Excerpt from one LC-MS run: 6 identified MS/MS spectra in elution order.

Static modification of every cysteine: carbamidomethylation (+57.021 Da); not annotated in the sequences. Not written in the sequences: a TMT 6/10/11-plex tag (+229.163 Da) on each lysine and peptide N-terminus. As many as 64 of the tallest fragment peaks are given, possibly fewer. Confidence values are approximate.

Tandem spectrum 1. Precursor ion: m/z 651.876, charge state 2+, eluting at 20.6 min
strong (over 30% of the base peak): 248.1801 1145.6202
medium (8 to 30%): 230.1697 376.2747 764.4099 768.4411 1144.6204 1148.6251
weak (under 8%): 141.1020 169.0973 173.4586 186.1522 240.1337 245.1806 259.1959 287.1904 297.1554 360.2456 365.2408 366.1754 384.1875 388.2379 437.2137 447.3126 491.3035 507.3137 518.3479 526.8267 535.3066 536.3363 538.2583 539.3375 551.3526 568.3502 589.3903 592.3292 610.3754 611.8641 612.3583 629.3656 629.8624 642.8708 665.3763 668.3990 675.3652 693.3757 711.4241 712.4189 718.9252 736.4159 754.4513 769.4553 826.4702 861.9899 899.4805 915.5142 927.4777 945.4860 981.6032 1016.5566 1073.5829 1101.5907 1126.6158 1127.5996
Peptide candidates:
1. GTFGTAYK: firm
Observed mass: 1301.737 Da
Explained peaks: 230.17 tag ion; 376.27 y1; 768.44 y5; 764.41 b6; 539.34 y2; 388.24 b2; 693.38 b5; 610.38 y3; 642.87 precursor-H2O++; 915.51 y6; 535.31 b3; 927.48 b7; 287.19 b1; 592.33 b4; 360.25 a2; 711.42 y4; 1016.56 y7; 507.31 a3; 899.48 a7; 665.38 a5; 736.42 a6; 259.20 a1; 675.37 b5-H2O

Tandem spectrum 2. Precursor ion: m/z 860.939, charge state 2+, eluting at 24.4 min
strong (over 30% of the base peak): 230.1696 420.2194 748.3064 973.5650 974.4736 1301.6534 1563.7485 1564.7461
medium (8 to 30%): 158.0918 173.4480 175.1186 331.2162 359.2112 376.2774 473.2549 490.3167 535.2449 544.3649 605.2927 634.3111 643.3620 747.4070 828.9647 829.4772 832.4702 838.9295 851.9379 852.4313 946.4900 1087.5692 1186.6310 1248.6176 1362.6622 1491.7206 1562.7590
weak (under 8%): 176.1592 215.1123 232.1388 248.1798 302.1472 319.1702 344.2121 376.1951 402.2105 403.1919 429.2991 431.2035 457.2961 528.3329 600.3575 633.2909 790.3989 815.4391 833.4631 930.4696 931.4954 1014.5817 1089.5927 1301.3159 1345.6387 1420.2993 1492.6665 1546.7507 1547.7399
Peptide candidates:
1. ENCDLIIVDTSGR: firm
Observed mass: 1719.863 Da
Explained peaks: 420.22 y4; 748.31 b4; 974.47 b6; 230.17 tag ion; 973.57 y9; 1301.65 b9; 1087.57 b7; 359.21 b1; 852.43 precursor-NH3++; 851.94 precursor-H2O++; 1362.66 y12; 331.22 a1; 747.41 y7; 175.12 y1; 634.31 y6; 1248.62 y11; 535.24 y5; 158.09 y1-NH3; 1186.63 b8; 473.25 b2; 605.29 a3; 403.19 y4-NH3; 302.15 y3-NH3; 402.21 y4-H2O; 215.11 y2-NH3; 633.29 b3; 232.14 y2; 319.17 y3; 1546.75 b12; 1345.64 y12-NH3

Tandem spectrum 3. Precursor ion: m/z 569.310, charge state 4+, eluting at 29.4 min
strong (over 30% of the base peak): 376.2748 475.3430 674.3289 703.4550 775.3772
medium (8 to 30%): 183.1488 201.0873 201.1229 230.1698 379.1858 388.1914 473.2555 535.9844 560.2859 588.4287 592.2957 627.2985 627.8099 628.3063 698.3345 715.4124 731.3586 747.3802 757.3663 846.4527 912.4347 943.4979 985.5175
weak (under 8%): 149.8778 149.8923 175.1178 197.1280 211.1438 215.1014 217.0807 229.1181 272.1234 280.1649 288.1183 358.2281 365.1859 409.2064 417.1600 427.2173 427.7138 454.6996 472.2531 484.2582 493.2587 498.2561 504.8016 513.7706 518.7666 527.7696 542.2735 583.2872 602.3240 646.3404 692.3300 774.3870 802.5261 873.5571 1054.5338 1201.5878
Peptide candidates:
1. QDSNTPLSEAEAVDLVK: firm
Observed mass: 2273.211 Da
Explained peaks: 376.27 y1; 475.34 y2; 775.38 b5; 703.46 y4; 674.33 b4; 588.43 y3; 985.52 b7; 230.17 tag ion; 473.26 b2; 560.29 b3; 757.37 b5-H2O; 747.38 a5; 627.30 internal-PLSEAE; 201.12 internal-LS; 201.09 internal-EA; 183.15 internal-PL-CO; 802.53 y5; 211.14 internal-PL; 288.12 internal-SEA; 1201.59 b9; 873.56 y6; 217.08 internal-SE; 272.12 internal-AEA; 542.27 b3-H2O; 358.23 b1; 1054.53 b8-H2O; 215.10 internal-VD; 498.26 internal-PLSEA; 427.22 internal-PLSE; 229.12 internal-DL; 417.16 internal-SEAE

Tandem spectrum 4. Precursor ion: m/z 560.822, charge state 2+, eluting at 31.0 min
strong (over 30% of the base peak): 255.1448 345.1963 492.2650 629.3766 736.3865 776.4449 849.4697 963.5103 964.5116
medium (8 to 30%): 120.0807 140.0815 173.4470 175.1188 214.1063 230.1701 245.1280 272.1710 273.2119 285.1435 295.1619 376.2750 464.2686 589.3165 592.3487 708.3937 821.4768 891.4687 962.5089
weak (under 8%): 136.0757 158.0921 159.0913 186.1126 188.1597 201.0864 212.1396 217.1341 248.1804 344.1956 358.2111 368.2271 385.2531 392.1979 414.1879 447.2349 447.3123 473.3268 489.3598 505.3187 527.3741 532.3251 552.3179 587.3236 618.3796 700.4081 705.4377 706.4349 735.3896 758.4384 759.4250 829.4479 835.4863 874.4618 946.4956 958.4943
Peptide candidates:
1. DFPFLPR: firm
Observed mass: 1119.629 Da
Explained peaks: 776.44 y6; 736.39 b4; 492.27 b2; 255.14 y2-NH3; 345.20 b1; 849.47 b5; 629.38 y5; 230.17 tag ion; 175.12 y1; 272.17 y2; 708.39 a4; 821.48 a5; 464.27 a2; 589.32 b3; 120.08 immonium F; 245.13 internal-FP; 158.09 y1-NH3; 368.23 y3-NH3; 385.25 y3; 759.43 y6-NH3; 217.13 internal-FP-CO; 392.20 internal-FPF; 358.21 internal-PFL; 532.33 y4

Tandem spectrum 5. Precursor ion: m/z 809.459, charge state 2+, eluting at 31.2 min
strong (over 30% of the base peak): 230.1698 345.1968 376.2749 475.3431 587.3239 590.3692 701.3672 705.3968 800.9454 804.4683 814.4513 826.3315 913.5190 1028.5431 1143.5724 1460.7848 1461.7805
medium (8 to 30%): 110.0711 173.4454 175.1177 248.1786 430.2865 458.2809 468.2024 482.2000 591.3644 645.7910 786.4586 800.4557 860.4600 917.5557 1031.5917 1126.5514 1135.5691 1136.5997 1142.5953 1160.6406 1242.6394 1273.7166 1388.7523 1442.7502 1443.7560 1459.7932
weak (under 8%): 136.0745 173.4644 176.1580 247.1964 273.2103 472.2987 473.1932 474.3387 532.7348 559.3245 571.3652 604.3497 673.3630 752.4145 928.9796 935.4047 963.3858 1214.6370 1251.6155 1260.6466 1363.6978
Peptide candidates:
1. DLENLVDDVK: firm
Observed mass: 1616.903 Da
Explained peaks: 475.34 y2; 1143.57 b8; 230.17 tag ion; 590.37 y3; 345.20 b1; 701.37 b4; 1028.54 b7; 800.95 precursor-NH3++; 376.27 y1; 814.45 b5; 587.32 b3; 705.40 y4; 804.47 y5; 913.52 b6; 1031.59 y7; 800.46 precursor-H2O++; 458.28 b2; 786.46 y5-H2O; 1160.64 y8; 1273.72 y9; 1242.64 b9; 917.56 y6; 430.29 a2; 1126.55 b8-NH3; 559.32 a3

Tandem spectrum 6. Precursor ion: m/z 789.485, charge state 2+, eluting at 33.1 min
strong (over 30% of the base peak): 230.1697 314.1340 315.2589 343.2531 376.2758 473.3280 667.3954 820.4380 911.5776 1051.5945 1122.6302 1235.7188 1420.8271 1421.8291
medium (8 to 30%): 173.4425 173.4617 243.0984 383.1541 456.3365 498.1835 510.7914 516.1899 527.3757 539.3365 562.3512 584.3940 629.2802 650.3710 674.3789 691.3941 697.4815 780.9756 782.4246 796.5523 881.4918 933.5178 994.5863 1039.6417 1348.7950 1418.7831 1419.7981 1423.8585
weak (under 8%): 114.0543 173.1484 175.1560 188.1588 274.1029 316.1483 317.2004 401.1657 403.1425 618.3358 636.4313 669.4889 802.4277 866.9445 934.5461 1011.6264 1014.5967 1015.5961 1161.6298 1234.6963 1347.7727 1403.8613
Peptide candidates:
1. ILAGLVDQYK: firm
Observed mass: 1576.955 Da
Explained peaks: 230.17 tag ion; 343.25 b1; 376.28 y1; 1235.72 y9; 667.40 y3; 1122.63 y8; 315.26 a1; 911.58 b7; 1051.59 y7; 782.42 y4; 456.34 b2; 584.39 b4; 527.38 b3; 697.48 b5; 539.34 y2; 881.49 y5; 796.55 b6; 650.37 y3-NH3; 1039.64 b8; 780.98 precursor-NH3++; 994.59 y6; 669.49 a5

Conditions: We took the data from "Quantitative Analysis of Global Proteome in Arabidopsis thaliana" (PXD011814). The sample comes from Arabidopsis thaliana. Protein cleavage by trypsin. Acquired on Q Exactive with HCD.